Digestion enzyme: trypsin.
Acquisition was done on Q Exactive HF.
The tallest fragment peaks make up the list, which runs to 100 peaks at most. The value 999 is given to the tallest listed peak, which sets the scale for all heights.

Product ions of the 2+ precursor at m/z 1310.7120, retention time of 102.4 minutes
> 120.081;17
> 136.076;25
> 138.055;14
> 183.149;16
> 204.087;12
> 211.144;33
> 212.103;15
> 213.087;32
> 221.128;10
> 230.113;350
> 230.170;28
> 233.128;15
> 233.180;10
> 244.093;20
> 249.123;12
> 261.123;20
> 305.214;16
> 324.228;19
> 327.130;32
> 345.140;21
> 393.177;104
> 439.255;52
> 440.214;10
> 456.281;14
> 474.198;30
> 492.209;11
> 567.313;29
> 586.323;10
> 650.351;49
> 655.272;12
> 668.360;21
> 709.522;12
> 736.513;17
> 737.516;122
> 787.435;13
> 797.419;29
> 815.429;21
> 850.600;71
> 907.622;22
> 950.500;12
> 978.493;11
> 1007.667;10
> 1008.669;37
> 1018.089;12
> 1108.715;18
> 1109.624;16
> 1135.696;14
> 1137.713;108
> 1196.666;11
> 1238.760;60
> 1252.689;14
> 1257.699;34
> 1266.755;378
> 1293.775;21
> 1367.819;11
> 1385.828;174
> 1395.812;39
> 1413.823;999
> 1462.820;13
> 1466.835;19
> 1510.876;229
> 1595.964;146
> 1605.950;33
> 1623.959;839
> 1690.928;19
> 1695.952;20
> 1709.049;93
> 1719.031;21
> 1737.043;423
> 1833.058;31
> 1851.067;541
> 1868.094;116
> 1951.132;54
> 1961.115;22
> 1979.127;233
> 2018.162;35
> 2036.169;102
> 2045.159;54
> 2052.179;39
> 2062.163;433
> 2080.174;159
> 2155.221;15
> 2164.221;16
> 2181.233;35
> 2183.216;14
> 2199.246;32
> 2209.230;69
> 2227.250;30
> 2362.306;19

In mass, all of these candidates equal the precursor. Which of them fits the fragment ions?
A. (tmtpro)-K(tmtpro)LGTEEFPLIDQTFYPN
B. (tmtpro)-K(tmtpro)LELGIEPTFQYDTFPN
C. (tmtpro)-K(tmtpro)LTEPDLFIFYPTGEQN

(tmtpro)-K(tmtpro)LGTEEFPLIDQTFYPN (A). Totals of matched b and y ions: 12 for A, 4 for B and 3 for C.

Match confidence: 99%
Peak identities:
y2 +PN: 230.113
y3 +Y: 393.177
b1 +(tmtpro)-K(tmtpro): 737.516
b2 +L: 850.600
b3 +G: 907.622
b4 +T: 1008.669
b5 +E: 1137.713
b6 +E: 1266.755
b7 +F: 1413.823
b8 +P: 1510.876
b9 +L: 1623.959
b10 +I: 1737.043
y2-H2O: 212.103
y2-NH3: 213.087
b7-H2O: 1395.812
b9-H2O: 1605.950
b10-H2O: 1719.031
a1: 709.522
a6: 1238.760
a7: 1385.828
a9: 1595.964
a10: 1709.049
PL-CO internal: 183.149
PL internal: 211.144
TF-CO internal: 221.128
YP-CO internal: 233.128
DQ internal: 244.093
TF internal: 249.123
YP internal: 261.123
PLI internal: 324.228
DQT-H2O internal: 327.130
DQT internal: 345.140
PLID internal: 439.255
DQTF internal: 492.209
PLIDQ internal: 567.313
PLIDQT internal: 668.360
immonium F: 120.081
immonium Y: 136.076
cleaved tag: 305.214